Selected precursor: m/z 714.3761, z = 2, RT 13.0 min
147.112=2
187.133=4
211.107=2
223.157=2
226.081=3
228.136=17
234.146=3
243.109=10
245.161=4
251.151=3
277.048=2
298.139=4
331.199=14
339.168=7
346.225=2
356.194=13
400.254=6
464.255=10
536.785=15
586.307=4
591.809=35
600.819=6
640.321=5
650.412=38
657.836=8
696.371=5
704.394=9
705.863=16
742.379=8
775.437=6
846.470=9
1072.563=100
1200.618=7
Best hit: INQPEAASTGKPSK
Estimated confidence: 0.99
Alternative assignments: none in contention
Modified residues: none
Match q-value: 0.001
Identified fragments:
147.112=2 (y1+)
187.133=4 (unknown)
211.107=2 (b2-NH3+)
223.157=2 (unknown)
226.081=3 (unknown)
228.136=17 (b2+)
234.146=3 (y2+)
243.109=10 (internal-NQ)
245.161=4 (unknown)
251.151=3 (unknown)
277.048=2 (unknown)
298.139=4 (internal-PEA)
331.199=14 (y3+)
339.168=7 (b3-NH3+)
346.225=2 (unknown)
356.194=13 (b3+)
400.254=6 (unknown)
464.255=10 (unknown)
536.785=15 (y11++)
586.307=4 (unknown)
591.809=35 (y12-H2O++)
600.819=6 (y12++)
640.321=5 (unknown)
650.412=38 (unknown)
657.836=8 (y13++)
696.371=5 (unknown)
704.394=9 (y7+)
705.863=16 (precursor-NH3++)
742.379=8 (unknown)
775.437=6 (y8+)
846.470=9 (y9+)
1072.563=100 (y11+)
1200.618=7 (y12+)

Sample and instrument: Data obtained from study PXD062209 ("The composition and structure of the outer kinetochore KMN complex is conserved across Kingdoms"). The origin of the sample is Arabidopsis thaliana. Sample details: material: cell suspension culture; extract: GSrhino affinity purification, on-bead digest. Proteolysis was carried out with trypsin. Note that the instrument was Q Exactive.